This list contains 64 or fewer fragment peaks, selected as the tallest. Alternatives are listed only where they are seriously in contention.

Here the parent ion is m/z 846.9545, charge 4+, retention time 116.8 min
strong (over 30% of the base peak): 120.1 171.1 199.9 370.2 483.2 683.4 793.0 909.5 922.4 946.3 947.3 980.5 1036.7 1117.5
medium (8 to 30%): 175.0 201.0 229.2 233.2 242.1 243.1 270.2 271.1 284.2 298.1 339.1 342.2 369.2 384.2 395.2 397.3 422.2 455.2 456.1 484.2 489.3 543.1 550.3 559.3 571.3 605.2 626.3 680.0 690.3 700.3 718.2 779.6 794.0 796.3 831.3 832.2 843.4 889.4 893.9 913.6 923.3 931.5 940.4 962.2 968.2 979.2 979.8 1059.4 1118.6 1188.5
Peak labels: 175.0: y1+ +R; 489.3: y4+ +SNL; 626.3: y5+ +H; 683.4: y6+ +G; 796.3: y7+ +L; 909.5: y8+ +L; 980.5: y9+ +A; 1117.5: y10+ +H; 559.3: y10++; 1188.5: y11+ +A; 680.0: y13++ +AV; 793.0: y15++ +PE; 843.4: y16++ +T; 893.9: y17++ +T; 979.2: y19++ +IG; 1036.7: y20++ +D; 171.1: b2+ +VA; 242.1: b3+ +A; 370.2: b4+ +Q; 483.2: b5+ +I; 940.4: b10+; 270.2: y2-H2O+; 384.2: y3-H2O+; 913.6: y18-H2O++; 342.2: a4+ or y6++; 922.4: y18++ or b10-H2O+; 120.1: F immonium; 1118.6: y10+ M+1
Top candidate: VAAQIPN[+0.9840]GSTLFIDIGTTPEAVAHALLGHSNLR, probable
Modified residues: deamidation on N7
Chemical formula: C150H242N42O47
Precursor mass error: +1.5 ppm
Intensity explained: 58%
Bond coverage: 20 of 32

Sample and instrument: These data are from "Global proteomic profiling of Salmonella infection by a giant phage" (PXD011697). The origin of the sample is Salmonella phage SPN3US. Recorded for this sample: material: cells; medium: M9CA medium with glucose. The peptides result from digestion with trypsin. Spectrometer: Orbitrap Fusion Lumos. Fragment m/z values are accurate only to about 0.5.